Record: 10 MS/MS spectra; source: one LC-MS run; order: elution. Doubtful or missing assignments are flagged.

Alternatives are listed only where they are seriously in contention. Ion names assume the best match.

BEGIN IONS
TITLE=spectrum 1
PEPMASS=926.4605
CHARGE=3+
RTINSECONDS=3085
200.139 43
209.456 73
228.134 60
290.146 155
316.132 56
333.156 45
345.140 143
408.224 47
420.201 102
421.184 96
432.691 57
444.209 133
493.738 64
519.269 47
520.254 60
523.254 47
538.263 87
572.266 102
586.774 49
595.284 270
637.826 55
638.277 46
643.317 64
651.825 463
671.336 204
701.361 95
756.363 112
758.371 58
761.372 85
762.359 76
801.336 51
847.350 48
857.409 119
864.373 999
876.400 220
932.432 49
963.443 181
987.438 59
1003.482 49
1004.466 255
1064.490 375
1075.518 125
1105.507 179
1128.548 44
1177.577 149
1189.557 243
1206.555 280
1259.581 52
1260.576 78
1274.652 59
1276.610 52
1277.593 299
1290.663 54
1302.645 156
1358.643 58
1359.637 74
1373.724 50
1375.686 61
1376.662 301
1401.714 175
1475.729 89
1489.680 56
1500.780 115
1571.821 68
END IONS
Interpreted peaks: 200.139 internal NI-CO, 228.134 internal NI, 290.146 y2, 333.156 internal FAN, 420.201 b8-H2O²⁺, 421.184 y3, 493.738 b9-H2O²⁺, 520.254 y4, 538.263 b10²⁺, 586.774 b11-NH3²⁺, 595.284 b11²⁺, 643.317 b12-NH3²⁺, 651.825 b12²⁺, 701.361 b13²⁺, 756.363 b7, 762.359 y6, 857.409 b8, 876.400 y7, 1075.518 b10, 1105.507 y9, 1189.557 b11, 1206.555 y10, 1259.581 y11-H2O, 1260.576 y11-NH3, 1274.652 a12, 1277.593 y11, 1302.645 b12, 1358.643 y12-H2O, 1359.637 y12-NH3, 1373.724 a13, 1376.662 y12, 1401.714 b13, 1475.729 y13, 1500.780 b14, 1571.821 b15
Match: ADERGNITFANLVVATTQNNQVMN[+0.9840]R
Reliability: moderate, 80%
Other candidates: ADERGNITFANLVVATTQN[+0.9840]NQVMNR - very weak, 10%; ADERGNITFANLVVATTQNN[+0.9840]QVMNR - very weak, 5%

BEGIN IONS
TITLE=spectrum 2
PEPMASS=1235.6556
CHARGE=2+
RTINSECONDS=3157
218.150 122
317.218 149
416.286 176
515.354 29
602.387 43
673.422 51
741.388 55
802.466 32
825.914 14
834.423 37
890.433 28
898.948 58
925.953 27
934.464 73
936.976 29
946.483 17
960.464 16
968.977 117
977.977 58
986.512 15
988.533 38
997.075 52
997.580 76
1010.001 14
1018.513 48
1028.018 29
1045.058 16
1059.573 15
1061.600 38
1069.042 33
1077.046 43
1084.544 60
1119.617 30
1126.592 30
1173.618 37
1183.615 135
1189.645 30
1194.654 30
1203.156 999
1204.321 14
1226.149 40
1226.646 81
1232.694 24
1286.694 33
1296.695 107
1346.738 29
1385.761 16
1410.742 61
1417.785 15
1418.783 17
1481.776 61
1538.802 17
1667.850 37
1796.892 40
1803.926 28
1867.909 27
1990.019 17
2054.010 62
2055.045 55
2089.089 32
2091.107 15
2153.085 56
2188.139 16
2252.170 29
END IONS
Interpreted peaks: 218.150 y2, 317.218 y3, 416.286 y4, 515.354 y5, 602.387 y6, 673.422 y7, 741.388 b13²⁺, 802.466 y8, 825.914 b15-NH3²⁺, 834.423 b15²⁺, 890.433 b16-NH3²⁺, 898.948 b16²⁺, 925.953 b17-NH3²⁺, 934.464 b17²⁺, 968.977 b18-H2O²⁺, 977.977 b18²⁺, 988.533 y10, 997.075 y19²⁺, 997.580 y19²⁺ 13C, 1018.513 b19-H2O²⁺, 1059.573 y11, 1061.600 y20²⁺, 1077.046 b20²⁺, 1084.544 b9, 1119.617 b10-CH4SO, 1126.592 b21²⁺, 1173.618 y12, 1183.615 b10, 1203.156 p-CH4SO²⁺, 1226.149 p-H2O²⁺, 1226.646 p-NH3²⁺, 1232.694 b11-CH4SO, 1286.694 y13, 1296.695 b11, 1346.738 b12-CH4SO, 1385.761 y14, 1410.742 b12, 1417.785 b13-CH4SO, 1418.783 b13-CH4SO 13C, 1481.776 b13, 1538.802 b14, 1667.850 b15, 1796.892 b16, 1803.926 b17-CH4SO, 1867.909 b17, 1990.019 b19-CH4SO, 2054.010 b19, 2089.089 b20-CH4SO, 2153.085 b20, 2252.170 b21
Match: AM[+15.9949]EEPLRQIVLNAGEEASVVVAK as its M+1 isotope
Reliability: very strong, 99%
Theoretical neutral mass: 2468.2945 Da
Intensity explained: 91%
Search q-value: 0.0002
Order taken from the database: A1-E3, P5-I9, A22-K23

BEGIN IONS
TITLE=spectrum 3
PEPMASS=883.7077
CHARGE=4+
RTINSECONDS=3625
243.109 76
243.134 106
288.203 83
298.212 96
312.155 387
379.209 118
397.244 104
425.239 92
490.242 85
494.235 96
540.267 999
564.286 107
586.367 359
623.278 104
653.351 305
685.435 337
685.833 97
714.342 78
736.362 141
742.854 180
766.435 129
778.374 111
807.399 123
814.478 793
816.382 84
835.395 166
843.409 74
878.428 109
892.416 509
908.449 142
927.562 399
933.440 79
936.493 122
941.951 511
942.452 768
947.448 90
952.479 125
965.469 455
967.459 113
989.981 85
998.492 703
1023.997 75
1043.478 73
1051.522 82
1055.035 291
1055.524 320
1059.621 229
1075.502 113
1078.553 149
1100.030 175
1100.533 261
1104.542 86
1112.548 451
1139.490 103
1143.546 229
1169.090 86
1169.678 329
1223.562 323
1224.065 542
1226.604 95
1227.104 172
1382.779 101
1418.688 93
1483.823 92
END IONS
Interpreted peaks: 288.203 y2, 298.212 b3, 586.367 y5, 685.435 y6, 814.478 y7, 927.562 y8, 967.459 b17²⁺, 1023.997 b18²⁺, 1382.779 y12, 1418.688 b13, 1483.823 y13
Match: IALEN[+0.9840]GQSYRDVATWNNLTNVNQIEVGQLLR as its M+2 isotope
Reliability: moderate, 80%

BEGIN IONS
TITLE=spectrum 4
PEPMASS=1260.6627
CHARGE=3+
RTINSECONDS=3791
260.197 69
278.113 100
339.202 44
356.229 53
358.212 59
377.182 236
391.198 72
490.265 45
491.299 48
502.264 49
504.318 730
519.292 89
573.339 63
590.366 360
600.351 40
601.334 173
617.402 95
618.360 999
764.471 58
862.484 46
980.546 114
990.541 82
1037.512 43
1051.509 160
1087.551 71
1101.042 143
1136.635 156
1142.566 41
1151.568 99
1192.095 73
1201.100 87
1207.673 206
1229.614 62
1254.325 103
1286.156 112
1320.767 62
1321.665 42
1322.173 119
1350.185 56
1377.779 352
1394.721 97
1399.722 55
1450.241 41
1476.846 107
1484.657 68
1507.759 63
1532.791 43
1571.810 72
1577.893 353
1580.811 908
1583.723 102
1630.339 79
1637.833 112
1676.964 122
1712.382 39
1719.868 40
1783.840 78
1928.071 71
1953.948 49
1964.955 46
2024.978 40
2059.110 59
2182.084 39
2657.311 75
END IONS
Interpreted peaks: 260.197 y2, 278.113 internal NY, 339.202 b3-NH3, 356.229 b3, 358.212 b6²⁺, 377.182 internal NYV, 391.198 internal INY, 490.265 internal INYV, 491.299 a4, 502.264 b4-NH3, 504.318 y4, 519.292 b4, 590.366 a5, 600.351 b5-H2O, 601.334 b5-NH3, 617.402 y5, 618.360 b5, 764.471 y6, 862.484 b7, 980.546 y8, 990.541 b8, 1051.509 b21²⁺, 1087.551 b10-NH3, 1101.042 b22²⁺, 1136.635 y10, 1142.566 b23-H2O²⁺, 1151.568 b23²⁺, 1192.095 b24-H2O²⁺, 1201.100 b24²⁺, 1207.673 y11, 1229.614 b25²⁺, 1254.325 p-NH3³⁺, 1286.156 b26²⁺, 1320.767 y12, 1321.665 b27²⁺, 1322.173 b27²⁺ 13C, 1350.185 b28²⁺, 1377.779 y13, 1394.721 y29²⁺, 1399.722 b29²⁺, 1450.241 y30-NH3²⁺, 1476.846 y14, 1507.759 b31²⁺, 1571.810 y32-H2O²⁺, 1577.893 y15, 1580.811 y32²⁺, 1630.339 y33²⁺, 1637.833 b33²⁺, 1676.964 y16, 1719.868 b17, 1928.071 y19, 1964.955 b20, 2059.110 y20
Match: KINYVPFQGGGEASASIMGGHVTVGIAGVSEFLPFIK as its M+2 isotope
Reliability: very strong, 99%
Theoretical neutral mass: 3776.9600 Da
Intensity explained: 92%
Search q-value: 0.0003
Order taken from the database: K1-N3, G9-I17, S30-E31, P34-F35, I36-K37

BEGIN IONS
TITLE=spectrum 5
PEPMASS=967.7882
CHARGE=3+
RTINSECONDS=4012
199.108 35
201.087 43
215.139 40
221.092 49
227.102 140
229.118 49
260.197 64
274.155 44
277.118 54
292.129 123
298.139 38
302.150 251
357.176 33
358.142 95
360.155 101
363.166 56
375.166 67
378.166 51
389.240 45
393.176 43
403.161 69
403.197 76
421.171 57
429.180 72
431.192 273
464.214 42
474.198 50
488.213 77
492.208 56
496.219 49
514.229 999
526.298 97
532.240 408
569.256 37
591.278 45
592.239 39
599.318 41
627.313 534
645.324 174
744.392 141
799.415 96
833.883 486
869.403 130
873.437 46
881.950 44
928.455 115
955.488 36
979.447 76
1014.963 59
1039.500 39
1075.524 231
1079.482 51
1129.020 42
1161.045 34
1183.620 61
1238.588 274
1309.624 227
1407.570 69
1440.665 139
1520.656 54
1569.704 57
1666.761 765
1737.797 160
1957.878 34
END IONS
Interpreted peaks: 199.108 internal PE-CO, 201.087 internal EA, 215.139 internal TL, 221.092 internal GY, 227.102 internal PE, 229.118 internal VE, 260.197 y2, 274.155 a3, 277.118 internal FE, 292.129 internal AGY, 298.139 internal APE, 302.150 b3, 357.176 internal VEAG, 358.142 internal PEM, 360.155 internal FET-H2O, 363.166 internal AGYA, 378.166 internal FET, 389.240 y3, 403.197 a4, 421.171 internal EAGY, 429.180 internal APEM, 431.192 b4, 514.229 b5-H2O, 526.298 y4, 532.240 b5, 627.313 b6-H2O, 645.324 b6, 744.392 b7, 799.415 y6, 833.883 y13²⁺, 869.403 y14²⁺, 873.437 b8, 928.455 y7, 979.447 y16²⁺, 1014.963 y17²⁺, 1075.524 y8, 1079.482 y18²⁺, 1129.020 y19²⁺, 1238.588 y9, 1309.624 y10, 1440.665 y11, 1569.704 y12, 1666.761 y13, 1737.797 y14, 1957.878 y16
Match: [+26.0157]-AGFETLVEAGYAPEMAYFEC[+57.0215]LHELK
Reliability: strong, 90%
Theoretical neutral mass: 2900.3401 Da
Intensity explained: 88%
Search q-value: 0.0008
Order taken from the database: A1-F3, G10-Y11, C20-L21, L24-K25

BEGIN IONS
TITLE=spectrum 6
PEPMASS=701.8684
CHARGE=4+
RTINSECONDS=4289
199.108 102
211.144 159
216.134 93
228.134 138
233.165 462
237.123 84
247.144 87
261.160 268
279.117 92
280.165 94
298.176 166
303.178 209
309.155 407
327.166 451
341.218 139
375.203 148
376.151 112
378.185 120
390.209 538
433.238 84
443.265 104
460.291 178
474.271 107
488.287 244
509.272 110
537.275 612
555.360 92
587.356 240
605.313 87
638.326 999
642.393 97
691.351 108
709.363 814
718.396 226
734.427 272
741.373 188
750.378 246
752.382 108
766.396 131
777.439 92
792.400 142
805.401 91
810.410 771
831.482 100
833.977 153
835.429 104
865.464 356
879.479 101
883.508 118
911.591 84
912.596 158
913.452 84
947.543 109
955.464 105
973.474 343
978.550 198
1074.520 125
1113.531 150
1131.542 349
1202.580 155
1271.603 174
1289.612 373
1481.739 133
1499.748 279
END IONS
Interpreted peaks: 199.108 internal PT, 211.144 internal LP, 228.134 internal AGV, 233.165 a2, 247.144 internal VF, 261.160 b2, 279.117 internal FM, 280.165 internal PLS-H2O, 298.176 internal PLS, 303.178 y3, 309.155 internal PTQ-H2O, 327.166 internal PTQ, 375.203 internal FAGV, 378.185 internal VFM, 390.209 y4, 460.291 a5, 488.287 b5, 537.275 y5, 587.356 b6, 638.326 y6, 691.351 y7-H2O, 709.363 y7, 734.427 b7, 741.373 y15-H2O²⁺, 750.378 y15²⁺, 792.400 y8-H2O, 805.401 y16-H2O²⁺, 810.410 y8, 865.464 b8, 913.452 y18²⁺, 955.464 y9-H2O, 973.474 y9, 978.550 b9, 1074.520 y10, 1113.531 y11-H2O, 1131.542 y11, 1202.580 y12, 1271.603 y13-H2O, 1289.612 y13, 1481.739 y15-H2O, 1499.748 y15
Match: LFAGVVFMLPTQPLSAGTYTATFSGAR as its M+1 isotope
Reliability: very strong, 99%
Theoretical neutral mass: 2802.4415 Da
Intensity explained: 81%
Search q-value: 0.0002
Order taken from the database: L1-F2, A3-V5, P10-Q12, P13-L14, G25-R27

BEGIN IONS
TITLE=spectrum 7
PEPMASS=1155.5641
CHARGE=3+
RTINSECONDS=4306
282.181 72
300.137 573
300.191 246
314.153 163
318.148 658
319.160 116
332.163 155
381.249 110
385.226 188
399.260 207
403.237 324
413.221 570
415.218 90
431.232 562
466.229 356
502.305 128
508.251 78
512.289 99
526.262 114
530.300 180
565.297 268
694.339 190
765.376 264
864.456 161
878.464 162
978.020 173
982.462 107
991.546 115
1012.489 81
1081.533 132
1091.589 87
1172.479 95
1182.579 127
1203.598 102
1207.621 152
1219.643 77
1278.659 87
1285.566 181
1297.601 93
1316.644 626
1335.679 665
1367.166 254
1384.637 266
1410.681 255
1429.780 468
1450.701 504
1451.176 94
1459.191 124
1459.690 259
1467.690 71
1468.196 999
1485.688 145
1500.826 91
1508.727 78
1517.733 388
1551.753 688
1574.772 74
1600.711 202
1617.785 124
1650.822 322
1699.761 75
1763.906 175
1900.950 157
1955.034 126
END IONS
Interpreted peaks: 282.181 internal SLV-H2O, 300.137 b3-H2O, 300.191 internal SLV, 314.153 internal MSL-H2O, 318.148 b3, 319.160 y3, 332.163 internal MSL, 403.237 a4, 413.221 b4-H2O, 415.218 internal SLVN[+0.9840], 431.232 b4, 466.229 y4, 502.305 a5, 508.251 internal EQHL, 512.289 b5-H2O, 530.300 b5, 565.297 y5, 694.339 y6, 765.376 y7, 878.464 y8, 991.546 y9, 1203.598 y22²⁺, 1207.621 y11, 1278.659 y12, 1316.644 y24²⁺, 1335.679 y13, 1367.166 y25²⁺, 1410.681 y26²⁺, 1450.701 y14, 1459.191 y27-H2O²⁺, 1459.690 y27-NH3²⁺, 1468.196 y27²⁺, 1508.727 y28-H2O²⁺, 1517.733 y28²⁺, 1551.753 y15, 1617.785 y30²⁺, 1650.822 y16, 1763.906 y17, 1900.950 y18
Match: VMSLVN[+0.9840]STPEFTEQHLVTN[+0.9840]GASELLAEVFGDK
Reliability: very strong, 99%
Theoretical neutral mass: 3463.6705 Da
Intensity explained: 76%
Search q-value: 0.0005
Order taken from the database: V1-M2, P9-E10, F11-Q14, S22-E23, G30-K32

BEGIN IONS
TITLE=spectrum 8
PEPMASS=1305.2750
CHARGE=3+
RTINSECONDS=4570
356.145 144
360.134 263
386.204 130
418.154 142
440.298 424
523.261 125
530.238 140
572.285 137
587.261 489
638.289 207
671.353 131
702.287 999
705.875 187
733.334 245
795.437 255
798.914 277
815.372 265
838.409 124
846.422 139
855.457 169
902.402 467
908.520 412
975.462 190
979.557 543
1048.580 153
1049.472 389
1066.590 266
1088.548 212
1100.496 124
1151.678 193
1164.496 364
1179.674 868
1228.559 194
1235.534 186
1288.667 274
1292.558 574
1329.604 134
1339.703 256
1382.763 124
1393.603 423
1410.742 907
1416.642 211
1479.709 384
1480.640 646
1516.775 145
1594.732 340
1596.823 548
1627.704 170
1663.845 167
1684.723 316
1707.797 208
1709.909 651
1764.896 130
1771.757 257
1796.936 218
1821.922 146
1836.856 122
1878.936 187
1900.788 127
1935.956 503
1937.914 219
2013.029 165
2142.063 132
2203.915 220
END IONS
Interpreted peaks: 356.145 internal PEE, 360.134 y3, 418.154 internal C[+57.0215]AW, 440.298 b4, 523.261 y6-CH4SO, 530.238 y5, 587.261 y6, 638.289 y7-CH4SO, 702.287 y7, 705.875 b13²⁺, 795.437 b7, 798.914 b14²⁺, 815.372 y8, 838.409 y9-CH4SO, 855.457 b15²⁺, 902.402 y9, 908.520 b8, 979.557 b9, 1048.580 b10-H2O, 1049.472 y10, 1066.590 b10, 1100.496 y11-CH4SO, 1151.678 a11, 1164.496 y11, 1179.674 b11, 1228.559 y13-CH4SO, 1235.534 y12, 1292.558 y13, 1329.604 y14-CH4SO, 1339.703 b12, 1393.603 y14, 1410.742 b13, 1416.642 y15-CH4SO, 1480.640 y15, 1596.823 b14, 1627.704 y16, 1684.723 y17, 1709.909 b15, 1771.757 y18, 1796.936 b16, 1836.856 b35-H2O²⁺, 1900.788 y19, 2142.063 b19, 2203.915 y22
Match: RLGLPEEIASIC[+57.0215]AWLSSEESGFSTGADFSLN[+0.9840]GGLHM[+15.9949]G as its M+1 isotope
Reliability: strong, 90%
Theoretical neutral mass: 3911.7982 Da
Intensity explained: 77%
Order taken from the database: R1-L4, P5-E7, S17-E18, G33-L34, H35-G37

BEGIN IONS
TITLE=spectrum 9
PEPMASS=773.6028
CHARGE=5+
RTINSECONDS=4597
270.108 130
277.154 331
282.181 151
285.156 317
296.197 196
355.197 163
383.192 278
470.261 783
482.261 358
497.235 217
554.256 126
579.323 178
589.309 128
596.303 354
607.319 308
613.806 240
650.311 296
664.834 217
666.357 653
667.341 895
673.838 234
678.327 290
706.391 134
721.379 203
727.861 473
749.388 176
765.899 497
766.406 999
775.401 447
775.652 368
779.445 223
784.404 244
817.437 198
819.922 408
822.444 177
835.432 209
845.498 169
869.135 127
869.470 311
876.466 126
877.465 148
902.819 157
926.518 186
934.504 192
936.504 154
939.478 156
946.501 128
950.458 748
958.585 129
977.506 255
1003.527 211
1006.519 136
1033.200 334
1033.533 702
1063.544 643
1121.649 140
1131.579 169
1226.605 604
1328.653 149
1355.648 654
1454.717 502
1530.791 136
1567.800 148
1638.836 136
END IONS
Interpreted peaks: 270.108 internal PDG, 277.154 internal YL, 282.181 internal PAL, 285.156 b3, 355.197 y3-H2O, 383.192 internal PDGL, 470.261 y4, 482.261 internal PDGLV, 497.235 b5, 554.256 b6, 589.309 y5-H2O, 607.319 y5, 613.806 y10²⁺, 650.311 b7-NH3, 667.341 b7, 678.327 y11²⁺, 706.391 y6, 727.861 y12²⁺, 749.388 b8-NH3, 766.406 b8, 775.401 y13-H2O²⁺, 784.404 y13²⁺, 819.922 y14²⁺, 835.432 y7, 876.466 y15²⁺, 934.504 b10, 939.478 y25³⁺, 950.458 y8, 1033.200 y28³⁺, 1033.533 y28³⁺ 13C, 1063.544 y9, 1226.605 y10, 1355.648 y11, 1454.717 y12, 1567.800 y13, 1638.836 y14
Match: AVNPDGLVPALADGEHVLQQSLAIVEYLDEVHPEPK as its M+1 isotope
Reliability: very strong, 98%
Theoretical neutral mass: 3861.9789 Da
Intensity explained: 68%
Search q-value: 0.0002
Order taken from the database: A1-N3, P4-D5, P9-A10, A12-S21, P33-K36

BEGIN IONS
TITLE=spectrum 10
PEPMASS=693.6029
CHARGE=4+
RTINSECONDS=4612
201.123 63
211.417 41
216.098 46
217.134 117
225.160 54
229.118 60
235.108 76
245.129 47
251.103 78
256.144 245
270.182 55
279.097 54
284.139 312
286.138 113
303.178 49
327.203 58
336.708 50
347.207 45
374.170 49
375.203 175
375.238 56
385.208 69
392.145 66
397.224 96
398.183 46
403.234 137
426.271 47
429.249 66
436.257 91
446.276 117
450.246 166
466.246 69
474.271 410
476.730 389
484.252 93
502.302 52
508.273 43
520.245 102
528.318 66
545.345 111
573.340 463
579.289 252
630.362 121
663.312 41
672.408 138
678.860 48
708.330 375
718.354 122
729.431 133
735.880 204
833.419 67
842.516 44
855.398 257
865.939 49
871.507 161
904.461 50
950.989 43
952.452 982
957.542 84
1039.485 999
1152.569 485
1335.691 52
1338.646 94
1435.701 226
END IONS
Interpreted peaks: 201.123 internal LS, 216.098 internal TN, 217.134 internal PF-CO, 229.118 internal LD, 245.129 internal PF, 251.103 internal DY-CO, 256.144 internal PW-CO, 270.182 b3, 279.097 internal DY, 284.139 internal PW, 286.138 internal GLD, 303.178 y2, 327.203 b4, 374.170 internal PFE, 375.203 internal AVGF, 385.208 internal VGLD, 397.224 internal PWL, 398.183 internal NPW, 403.234 internal VGFV, 446.276 a5, 450.246 y3, 474.271 b5, 476.730 y7²⁺, 484.252 internal PWLS, 520.245 y8²⁺, 545.345 a6, 573.340 b6, 579.289 y4, 672.408 b7, 708.330 y5, 718.354 y11²⁺, 729.431 b8, 842.516 b9, 855.398 y6, 952.452 y7, 957.542 b10, 1039.485 y8, 1152.569 y9, 1335.691 b13, 1338.646 y10, 1435.701 y11
Match: VAVGFVVGLDYTNPWLSPFEEFQR as its M+1 isotope
Reliability: very strong, 99%
Theoretical neutral mass: 2769.3803 Da
Intensity explained: 83%
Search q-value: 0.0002
Order taken from the database: V1-V3, Y11-N13, Q23-R24

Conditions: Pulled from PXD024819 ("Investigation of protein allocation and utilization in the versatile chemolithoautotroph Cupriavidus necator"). The sample under study is from Cupriavidus necator H16. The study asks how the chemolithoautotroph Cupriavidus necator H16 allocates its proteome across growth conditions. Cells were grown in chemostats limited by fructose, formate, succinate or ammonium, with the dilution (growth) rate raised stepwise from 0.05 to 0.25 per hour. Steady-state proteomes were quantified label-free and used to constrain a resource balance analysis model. The sample: strain: H16 (DSM 428); genome: GCA_000009285.2; material: whole cells; setting: chemostat steady state; medium: minimal medium, ammonium limitation (fructose carbon source); dilution rate: 0.20 per hour. Enzymatic digestion was performed using trypsin. Instrument = Q Exactive HF; fragmentation = HCD.